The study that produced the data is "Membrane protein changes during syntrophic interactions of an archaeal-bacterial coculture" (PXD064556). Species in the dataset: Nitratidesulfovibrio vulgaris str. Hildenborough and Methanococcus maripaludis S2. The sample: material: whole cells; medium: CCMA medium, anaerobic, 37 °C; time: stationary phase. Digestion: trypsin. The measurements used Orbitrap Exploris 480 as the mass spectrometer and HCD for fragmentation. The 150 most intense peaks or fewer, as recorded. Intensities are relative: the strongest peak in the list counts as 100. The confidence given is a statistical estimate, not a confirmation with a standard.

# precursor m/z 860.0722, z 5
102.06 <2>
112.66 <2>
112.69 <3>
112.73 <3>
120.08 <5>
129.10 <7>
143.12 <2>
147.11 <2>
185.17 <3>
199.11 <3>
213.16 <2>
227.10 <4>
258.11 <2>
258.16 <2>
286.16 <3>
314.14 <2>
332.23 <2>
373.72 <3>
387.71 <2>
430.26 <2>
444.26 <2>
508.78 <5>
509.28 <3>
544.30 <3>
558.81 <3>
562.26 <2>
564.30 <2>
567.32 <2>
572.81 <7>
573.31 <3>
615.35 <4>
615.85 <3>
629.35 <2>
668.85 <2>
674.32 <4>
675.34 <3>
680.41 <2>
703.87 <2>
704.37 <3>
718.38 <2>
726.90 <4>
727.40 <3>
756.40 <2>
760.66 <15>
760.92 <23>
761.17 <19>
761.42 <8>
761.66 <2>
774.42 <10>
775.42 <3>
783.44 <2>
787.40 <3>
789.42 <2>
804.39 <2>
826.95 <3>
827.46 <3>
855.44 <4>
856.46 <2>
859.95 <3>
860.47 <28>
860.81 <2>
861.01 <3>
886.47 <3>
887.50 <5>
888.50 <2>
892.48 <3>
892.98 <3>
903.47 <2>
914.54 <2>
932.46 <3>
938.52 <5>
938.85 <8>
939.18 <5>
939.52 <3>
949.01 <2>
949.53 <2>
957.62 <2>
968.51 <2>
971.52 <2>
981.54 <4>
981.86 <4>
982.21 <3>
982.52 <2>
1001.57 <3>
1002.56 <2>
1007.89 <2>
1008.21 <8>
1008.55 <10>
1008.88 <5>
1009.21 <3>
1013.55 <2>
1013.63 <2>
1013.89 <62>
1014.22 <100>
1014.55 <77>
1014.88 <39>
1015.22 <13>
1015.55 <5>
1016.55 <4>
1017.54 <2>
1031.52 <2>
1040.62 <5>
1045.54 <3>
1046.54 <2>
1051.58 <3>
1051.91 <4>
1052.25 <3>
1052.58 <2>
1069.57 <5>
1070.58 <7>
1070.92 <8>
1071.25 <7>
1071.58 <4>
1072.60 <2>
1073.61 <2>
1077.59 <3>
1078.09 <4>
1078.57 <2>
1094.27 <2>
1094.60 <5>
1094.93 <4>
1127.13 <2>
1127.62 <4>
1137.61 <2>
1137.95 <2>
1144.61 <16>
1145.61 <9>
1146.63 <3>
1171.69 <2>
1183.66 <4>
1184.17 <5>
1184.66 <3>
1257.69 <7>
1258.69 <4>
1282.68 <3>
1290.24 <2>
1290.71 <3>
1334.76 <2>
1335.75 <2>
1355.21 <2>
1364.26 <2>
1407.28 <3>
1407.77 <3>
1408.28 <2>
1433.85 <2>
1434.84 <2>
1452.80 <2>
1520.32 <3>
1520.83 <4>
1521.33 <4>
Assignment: IVKGDNFLEAGLPESFNVLVKELMSLGLNVTLHQEEGKK
Certainty: 99%
Runners-up: none in contention
Formula: C193H315N49O59S
Calculated mass: 4295.2875 Da
Error: +8.6 ppm
Intensity explained: 67%
Backbone bonds with an ion: 26 of 38
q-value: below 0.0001
Protein match: DNA-directed RNA polymerase subunit beta (rpoB, Q727C7)
Species: Nitratidesulfovibrio vulgaris
Precursor neutral mass: 4295.325 Da
Fragment annotation: 147.11 = y(1), 332.23 = y(3), 718.38 = y(6), 855.44 = y(7), 968.51 = y(8), 1069.57 = y(9), 1282.68 = y(11), 1452.80 = y(13), 726.90 = y(13)++, 783.44 = y(14)++, 826.95 = y(15)++, 892.48 = y(16)++, 949.01 = y(17)++, 1013.55 = y(18)++, 1077.59 = y(19)++, 1127.13 = y(20)++, 1183.66 = y(21)++, 1290.24 = y(23)++, 1407.28 = y(25)++, 938.52 = y(25)+++, 981.54 = y(26)+++, 1520.32 = y(27)++, 1013.89 = y(27)+++, 1051.58 = y(28)+++, 1070.58 = y(29)+++, 1094.27 = y(30)+++, 213.16 = b(2), 774.42 = b(7), 387.71 = b(7)++, 887.50 = b(8), 444.26 = b(8)++, 508.78 = b(9)++, 544.30 = b(10)++, 1144.61 = b(11), 572.81 = b(11)++, 1257.69 = b(12), 629.35 = b(12)++, 129.10 = y(1)-H2O, 756.40 = b(7)-H2O, 564.30 = b(11)-NH3++, 1127.62 = b(21)-NH3++, 185.17 = a(2), 856.46 = p-H2O^5, 199.11 = internal-PE-CO, 227.10 = internal-PE, 258.11 = internal-QE, 314.14 = internal-PES, 674.32 = internal-PESFNV, 102.06 = imm. E, 120.08 = imm. F, 509.28 = b(9)++ 13C, 573.31 = b(11)++ 13C, 727.40 = y(13)++ 13C, 775.42 = b(7) 13C, 827.46 = y(15)++ 13C, 888.50 = b(8) 13C, 892.98 = y(16)++ 13C, 938.85 = y(25)+++ 13C, 939.18 = y(25)+++ 13C2, 939.52 = y(25)+++ 13C3, 1014.22 = y(27)+++ 13C, 1014.55 = y(27)+++ 13C2, 1014.88 = y(27)+++ 13C3, 1051.91 = y(28)+++ 13C, 1052.25 = y(28)+++ 13C2, 1052.58 = y(28)+++ 13C3, 1070.92 = y(29)+++ 13C, 1071.25 = y(29)+++ 13C2, 1071.58 = y(29)+++ 13C3, 1078.09 = y(19)++ 13C, 1094.60 = y(30)+++ 13C, 1094.93 = y(30)+++ 13C2, 1145.61 = b(11) 13C, 1184.17 = y(21)++ 13C, 1184.66 = y(21)++ 13C2, 1258.69 = b(12) 13C, 1407.77 = y(25)++ 13C, 1408.28 = y(25)++ 13C2, 1520.83 = y(27)++ 13C, 1521.33 = y(27)++ 13C2